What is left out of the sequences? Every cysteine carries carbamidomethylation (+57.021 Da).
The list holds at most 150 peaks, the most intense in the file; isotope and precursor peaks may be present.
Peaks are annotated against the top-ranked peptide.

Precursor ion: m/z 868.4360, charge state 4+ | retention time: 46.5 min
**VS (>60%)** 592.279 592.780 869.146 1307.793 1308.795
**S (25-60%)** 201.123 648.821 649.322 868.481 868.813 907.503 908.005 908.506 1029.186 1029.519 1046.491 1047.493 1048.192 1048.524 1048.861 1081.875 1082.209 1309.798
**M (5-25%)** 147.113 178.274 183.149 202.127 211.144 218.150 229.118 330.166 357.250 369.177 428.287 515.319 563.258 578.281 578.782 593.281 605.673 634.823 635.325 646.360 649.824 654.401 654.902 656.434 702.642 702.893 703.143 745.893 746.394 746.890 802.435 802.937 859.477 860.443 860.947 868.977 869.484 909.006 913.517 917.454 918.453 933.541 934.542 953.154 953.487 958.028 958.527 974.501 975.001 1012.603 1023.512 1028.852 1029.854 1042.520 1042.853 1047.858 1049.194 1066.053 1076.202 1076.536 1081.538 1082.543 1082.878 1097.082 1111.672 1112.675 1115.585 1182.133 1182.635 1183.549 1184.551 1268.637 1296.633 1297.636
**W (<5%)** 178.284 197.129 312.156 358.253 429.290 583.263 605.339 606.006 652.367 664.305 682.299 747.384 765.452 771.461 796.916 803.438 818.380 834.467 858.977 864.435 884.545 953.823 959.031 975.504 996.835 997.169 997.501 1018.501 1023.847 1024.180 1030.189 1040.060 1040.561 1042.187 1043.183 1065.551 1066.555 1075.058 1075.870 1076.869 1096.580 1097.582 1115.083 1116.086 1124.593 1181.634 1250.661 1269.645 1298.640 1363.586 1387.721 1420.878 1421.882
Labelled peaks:
147.113,y1
201.123,a2
202.127,a2 isotope
218.150,y2
229.118,b2
312.156,b3-H2O
330.166,b3
369.177,b4-H2O
428.287,y4
429.290,y4 isotope
515.319,y5
605.339,y17+++
605.673,y17+++ isotope
606.006,y17+++ 2nd isotope
646.360,y6
745.893,y14++
746.394,y14++ isotope
746.890,y14++ 2nd isotope
747.384,y14++ 3rd isotope
802.435,y15++
802.937,y15++ isotope
803.438,y15++ 2nd isotope
858.977,y16++
859.477,y16++ isotope
907.503,y17++
908.005,y17++ isotope
908.506,y17++ 2nd isotope
909.006,y17++ 3rd isotope
913.517,y9
958.028,y18++
958.527,y18++ isotope
959.031,y18++ 2nd isotope
1028.852,y28+++
1047.858,y29+++
1081.538,y30+++
1096.580,y20++
1097.082,y20++ isotope
1097.582,y20++ 2nd isotope
1181.634,y22++
1182.133,y22++ isotope
1182.635,y22++ 2nd isotope
ID: DLTGPMNENHGLNYTPLLYSRGNPGIMSPLAK, secure, 99%
Formula: C152H240N42O47S2
Monoisotopic mass: 3469.7122 Da
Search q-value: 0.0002
Residues the ladder does not order: D1-L2, P5-H10, G11-L12, N13-Y14, Y19-N23, P24-I26, P29-L30

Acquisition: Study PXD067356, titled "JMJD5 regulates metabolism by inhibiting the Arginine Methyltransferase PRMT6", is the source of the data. Organisms in this study: Homo sapiens and Mus musculus. Recorded for this sample: genotype: JMJD5 catalytically dead mutant. Cleaved with trypsin. The measurements used Orbitrap Fusion Lumos as the mass spectrometer and HCD for fragmentation.